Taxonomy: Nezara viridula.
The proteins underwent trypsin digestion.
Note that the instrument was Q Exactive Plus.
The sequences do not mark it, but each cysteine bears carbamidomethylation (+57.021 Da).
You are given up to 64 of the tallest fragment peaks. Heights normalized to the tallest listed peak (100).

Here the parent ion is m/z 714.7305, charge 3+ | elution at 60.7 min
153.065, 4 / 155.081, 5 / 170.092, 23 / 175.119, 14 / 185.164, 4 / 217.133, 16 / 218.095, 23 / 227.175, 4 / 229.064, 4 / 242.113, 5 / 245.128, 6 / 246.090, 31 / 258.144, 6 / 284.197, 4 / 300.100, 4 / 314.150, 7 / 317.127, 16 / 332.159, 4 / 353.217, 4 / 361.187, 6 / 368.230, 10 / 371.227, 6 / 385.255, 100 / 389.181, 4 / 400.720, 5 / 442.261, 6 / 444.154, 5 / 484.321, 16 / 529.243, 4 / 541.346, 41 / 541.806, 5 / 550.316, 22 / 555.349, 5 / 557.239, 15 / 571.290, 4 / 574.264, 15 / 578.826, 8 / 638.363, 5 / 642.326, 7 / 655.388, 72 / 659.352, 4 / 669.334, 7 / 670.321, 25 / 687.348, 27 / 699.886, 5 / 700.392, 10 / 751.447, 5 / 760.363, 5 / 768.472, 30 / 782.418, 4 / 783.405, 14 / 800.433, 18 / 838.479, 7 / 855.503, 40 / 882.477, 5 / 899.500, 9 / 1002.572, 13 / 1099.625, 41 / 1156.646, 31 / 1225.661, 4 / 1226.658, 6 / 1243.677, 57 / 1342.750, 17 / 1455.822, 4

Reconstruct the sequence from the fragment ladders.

Precursor m/z = 714.7305, charge = 3+, neutral mass = 2141.170 Da.

Stepping through the y ions from the C-terminus, beginning from water plus a proton (19.018):
y1 175.119: +156.101 = R
y3 385.255: +210.136 = possibly L/I + P (order not shown)
y4 484.321: +99.066 = V
y5 541.346: +57.025 = G
y6 655.388: +114.042 = N
y7 768.472: +113.084 = L/I
y8 855.503: +87.031 = S
y9 1002.572: +147.069 = F
y10 1099.625: +97.053 = P
y11 1156.646: +57.021 = G
y12 1243.677: +87.031 = S
y13 1342.750: +99.073 = V
y14 1455.822: +113.072 = L/I
Final y -> MH+: 686.35 = a gap, not read here

In the b series, reading runs from the N-terminus and begins at a proton (1.007):
b2 246.090: +245.083 = possibly M + N (order not shown)
b3 317.127: +71.037 = A
b(n) 574.264: +257.137 = possibly E + K, or R + T (order not shown)
b(n) 687.348: +113.084 = L/I
b(n) 800.433: +113.085 = L/I
b(n) 899.500: +99.067 = V

What the steps support is (245.083 Da)A(257.137 Da)LLVSGPFSLNGV(210.136 Da)R; they leave the rest open. Each L may be isoleucine.

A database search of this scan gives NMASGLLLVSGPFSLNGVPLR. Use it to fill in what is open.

245.083 = NM (calculated 245.083)
257.137 = SGL (calculated 257.138)
210.136 = PL (calculated 210.137)
The whole peptide comes to 2141.167 Da, against 2141.170 measured.

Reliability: secure, 99%
Peak annotations: internal GP at 155.081, y1 at 175.119, internal PF-CO at 217.133, a2 at 218.095, internal LL at 227.175, b2-NH3 at 229.064, internal SGP at 242.113, internal PF at 245.128, b2 at 246.090, internal SGL at 258.144, internal GLL at 284.197, b3-NH3 at 300.100, internal PFS-H2O at 314.150, b3 at 317.127, internal PFS at 332.159, y3-NH3 at 368.230, internal SGLL at 371.227, y3 at 385.255, internal SGPF at 389.181, b5-NH3 at 444.154, y4 at 484.321, y5 at 541.346, y10-NH3²⁺ at 541.806, y10²⁺ at 550.316, b6-NH3 at 557.239, b6 at 574.264, y11²⁺ at 578.826, y6-NH3 at 638.363, y6 at 655.388, a7 at 659.352, b7-H2O at 669.334, b7-NH3 at 670.321, b7 at 687.348, y7-NH3 at 751.447, y7 at 768.472, b8-H2O at 782.418, b8-NH3 at 783.405, b8 at 800.433, y8-NH3 at 838.479, y8 at 855.503, b9-NH3 at 882.477, b9 at 899.500, y9 at 1002.572, y10 at 1099.625, y11 at 1156.646, y12-H2O at 1225.661, y12-NH3 at 1226.658, y12 at 1243.677, y13 at 1342.750, y14 at 1455.822